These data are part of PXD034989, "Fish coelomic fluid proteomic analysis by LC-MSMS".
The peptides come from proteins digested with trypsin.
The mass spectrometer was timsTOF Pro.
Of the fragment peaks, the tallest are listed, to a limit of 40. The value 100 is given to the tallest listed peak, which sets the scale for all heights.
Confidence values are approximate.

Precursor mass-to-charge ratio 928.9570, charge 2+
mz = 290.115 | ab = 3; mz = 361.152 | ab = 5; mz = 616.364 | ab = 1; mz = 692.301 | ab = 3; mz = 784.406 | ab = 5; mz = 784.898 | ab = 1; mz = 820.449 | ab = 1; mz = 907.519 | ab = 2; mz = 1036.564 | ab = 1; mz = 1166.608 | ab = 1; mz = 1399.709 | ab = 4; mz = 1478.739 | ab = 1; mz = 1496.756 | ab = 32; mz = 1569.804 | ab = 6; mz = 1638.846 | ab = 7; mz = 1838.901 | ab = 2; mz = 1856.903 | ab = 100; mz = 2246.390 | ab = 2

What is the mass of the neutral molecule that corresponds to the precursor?
1855.899 Da = 2 × (m/z − 1.00728).

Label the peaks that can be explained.
| m/z | ion |
|---|---|
| 290.115 | b3 |
| 361.152 | b4 |
| 616.364 | y5 |
| 692.301 | b7 |
| 784.406 | y13^2 |
| 907.519 | y7 |
| 1036.564 | y8 |
| 1399.709 | y11 |
| 1478.739 | y12-H2O |
| 1496.756 | y12 |
| 1638.846 | y14 |
| 1856.903 | prec |

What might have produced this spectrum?
SMAAPYAEEYKEQLVK, probability 0.99

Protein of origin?
Apolipoprotein A-I (LOC113077258, A0A6P6N8U2, Carassius auratus), residues 203 to 218.

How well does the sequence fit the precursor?
The computed m/z is 928.9586; the error is therefore -1.7 ppm.

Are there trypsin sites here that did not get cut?
Missed cleavage count: 1; located after K11.

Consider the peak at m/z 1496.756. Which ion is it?
The ion observed at m/z 1496.756 is y12. It represents the last 12 residues (PYAEEYKEQLVK), charge 1+.